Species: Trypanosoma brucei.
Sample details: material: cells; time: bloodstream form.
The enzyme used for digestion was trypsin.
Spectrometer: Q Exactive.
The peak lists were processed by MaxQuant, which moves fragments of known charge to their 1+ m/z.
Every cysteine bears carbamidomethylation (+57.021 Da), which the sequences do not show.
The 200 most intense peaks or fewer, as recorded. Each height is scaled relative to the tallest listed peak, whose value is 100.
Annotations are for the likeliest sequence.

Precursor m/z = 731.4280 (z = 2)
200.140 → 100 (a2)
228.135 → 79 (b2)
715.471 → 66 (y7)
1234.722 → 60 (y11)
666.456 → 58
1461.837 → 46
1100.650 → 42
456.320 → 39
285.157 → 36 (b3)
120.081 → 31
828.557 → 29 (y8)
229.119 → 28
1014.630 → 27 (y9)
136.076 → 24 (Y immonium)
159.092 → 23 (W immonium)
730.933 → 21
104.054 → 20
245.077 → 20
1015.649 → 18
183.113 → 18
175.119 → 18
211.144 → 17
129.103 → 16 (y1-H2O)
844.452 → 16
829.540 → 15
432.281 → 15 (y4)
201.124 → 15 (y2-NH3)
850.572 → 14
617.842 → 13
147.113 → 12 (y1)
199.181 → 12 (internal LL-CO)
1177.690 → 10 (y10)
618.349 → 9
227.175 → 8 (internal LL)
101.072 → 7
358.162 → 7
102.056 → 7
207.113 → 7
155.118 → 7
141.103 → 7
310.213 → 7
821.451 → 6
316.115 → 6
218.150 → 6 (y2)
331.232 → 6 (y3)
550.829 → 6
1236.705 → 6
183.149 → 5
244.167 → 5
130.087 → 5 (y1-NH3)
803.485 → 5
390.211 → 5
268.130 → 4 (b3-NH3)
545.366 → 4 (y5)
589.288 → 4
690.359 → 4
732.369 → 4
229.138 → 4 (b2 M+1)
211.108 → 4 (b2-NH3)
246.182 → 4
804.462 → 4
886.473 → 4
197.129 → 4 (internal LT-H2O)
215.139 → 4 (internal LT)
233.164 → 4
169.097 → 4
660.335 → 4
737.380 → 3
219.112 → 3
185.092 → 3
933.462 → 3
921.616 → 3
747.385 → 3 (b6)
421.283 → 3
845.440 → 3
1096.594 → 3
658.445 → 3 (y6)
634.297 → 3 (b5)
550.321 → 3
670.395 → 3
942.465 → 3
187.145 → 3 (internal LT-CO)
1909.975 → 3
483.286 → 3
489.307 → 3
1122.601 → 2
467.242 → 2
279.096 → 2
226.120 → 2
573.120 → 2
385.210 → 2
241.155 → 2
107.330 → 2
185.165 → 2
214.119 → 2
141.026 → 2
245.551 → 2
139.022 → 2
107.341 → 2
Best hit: NLGYWLGLLTLAK
Reliability: 99%
Other candidates: -
PTMs: none
Precursor mass error: +1.6 ppm
Matched intensity: 48%
Backbone bonds with an ion: 11 of 12
Measured neutral mass: 1460.841 Da